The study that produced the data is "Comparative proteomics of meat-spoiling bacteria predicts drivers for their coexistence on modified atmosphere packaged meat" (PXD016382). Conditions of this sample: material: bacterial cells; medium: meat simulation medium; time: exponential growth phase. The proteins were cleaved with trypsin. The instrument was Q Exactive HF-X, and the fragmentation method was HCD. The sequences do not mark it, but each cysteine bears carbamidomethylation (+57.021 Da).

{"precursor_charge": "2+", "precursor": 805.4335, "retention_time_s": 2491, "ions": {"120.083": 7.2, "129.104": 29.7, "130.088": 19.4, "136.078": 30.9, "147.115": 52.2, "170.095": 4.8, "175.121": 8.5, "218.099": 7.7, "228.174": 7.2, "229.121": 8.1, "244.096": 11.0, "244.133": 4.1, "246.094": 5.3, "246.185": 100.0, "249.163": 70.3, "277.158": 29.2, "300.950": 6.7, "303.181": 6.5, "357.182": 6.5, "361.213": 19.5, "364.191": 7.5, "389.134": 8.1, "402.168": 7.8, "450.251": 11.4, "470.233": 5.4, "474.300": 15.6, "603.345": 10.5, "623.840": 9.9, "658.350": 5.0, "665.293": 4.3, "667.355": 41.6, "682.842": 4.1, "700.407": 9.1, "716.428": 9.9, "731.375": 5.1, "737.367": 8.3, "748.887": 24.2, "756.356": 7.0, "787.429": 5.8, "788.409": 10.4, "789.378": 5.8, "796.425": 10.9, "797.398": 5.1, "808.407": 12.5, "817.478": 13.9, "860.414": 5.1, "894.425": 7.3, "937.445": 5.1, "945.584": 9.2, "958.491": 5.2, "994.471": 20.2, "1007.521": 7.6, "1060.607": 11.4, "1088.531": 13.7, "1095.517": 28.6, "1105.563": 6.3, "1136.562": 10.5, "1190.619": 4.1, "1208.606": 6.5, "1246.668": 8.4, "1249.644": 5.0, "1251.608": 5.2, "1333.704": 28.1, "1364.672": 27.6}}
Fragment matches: y1-H2O at 129.10 | y1-NH3 at 130.09 | immonium Y at 136.08 | y1 at 147.12 | y2-H2O at 228.17 | int. ID at 229.12 | int. DK at 244.13 | y2 at 246.19 | a2 at 249.16 | b2 at 277.16 | y3 at 361.21 | b3 at 364.19 | int. SGED at 389.13 | y4 at 474.30 | y5 at 603.35 | y11^2+ at 623.84 | y12-H2O^2+ at 658.35 | b6 at 665.29 | y12^2+ at 667.36 | b12^2+ at 682.84 | y6 at 716.43 | y13^2+ at 748.89 | precursor-H2O^2+ at 796.43 | y7 at 817.48 | b8 at 894.43 | b9 at 1007.52 | y9 at 1060.61 | b10 at 1136.56 | y11 at 1246.67 | b11 at 1249.64 | y12 at 1333.70 | b12 at 1364.67
What it could be:
- LYSGEDKTIEIDVK - very strong, 99%
Modified residues: none | Elemental formula: C71H116N16O26 | Calculated mass: 1608.8247 Da | Precursor mass error: +17.2 ppm | Bonds covered: 12 of 13 | Measured neutral mass: 1608.852 Da | Order taken from the database: G4-E5